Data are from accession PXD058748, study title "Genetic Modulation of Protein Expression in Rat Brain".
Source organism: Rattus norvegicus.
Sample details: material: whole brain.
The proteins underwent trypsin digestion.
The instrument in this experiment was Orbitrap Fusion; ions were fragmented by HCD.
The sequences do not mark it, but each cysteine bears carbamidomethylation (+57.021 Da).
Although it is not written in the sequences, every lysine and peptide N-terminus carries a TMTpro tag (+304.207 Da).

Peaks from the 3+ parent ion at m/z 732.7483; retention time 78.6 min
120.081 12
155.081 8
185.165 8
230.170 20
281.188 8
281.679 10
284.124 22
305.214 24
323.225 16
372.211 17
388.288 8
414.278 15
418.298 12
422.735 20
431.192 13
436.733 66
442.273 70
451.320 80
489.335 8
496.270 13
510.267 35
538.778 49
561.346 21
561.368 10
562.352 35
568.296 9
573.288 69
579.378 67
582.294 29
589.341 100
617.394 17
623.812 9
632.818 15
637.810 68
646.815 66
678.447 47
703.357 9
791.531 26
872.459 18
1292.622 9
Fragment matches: y(1) = 451.32; y(2) = 579.38; y(3) = 678.45; y(4) = 791.53; b(1) = 442.27; b(2) = 589.34; b(4)++ = 372.21; b(5) = 872.46; b(5)++ = 436.73; b(6)++ = 510.27; b(7)++ = 538.78; b(8)++ = 582.29; b(9) = 1292.62; b(9)++ = 646.82; b(10)++ = 703.36; y(2)-H2O = 561.37; y(2)-NH3 = 562.35; y(2)-NH3++ = 281.68; b(8)-H2O++ = 573.29; b(9)-H2O++ = 637.81; a(1) = 414.28; a(2) = 561.35; internal-PG = 155.08; internal-PGE = 284.12; internal-FPGE = 431.19; imm(F) = 120.08; cleaved tag = 305.21
Best match: HFPGEFGSEILVQK
Confidence: 0.99
Mods: only the fixed ones
Theoretical neutral mass: 2195.2236 Da
Share of listed intensity explained: 86%
From protein: Deubiquitinating protein VCPIP1 (Vcpip1, Q8CF97)
Position in protein: 632-645
Species: Rattus norvegicus
Precursor neutral mass: 2195.223 Da
Residues the ladder does not order: P3-G4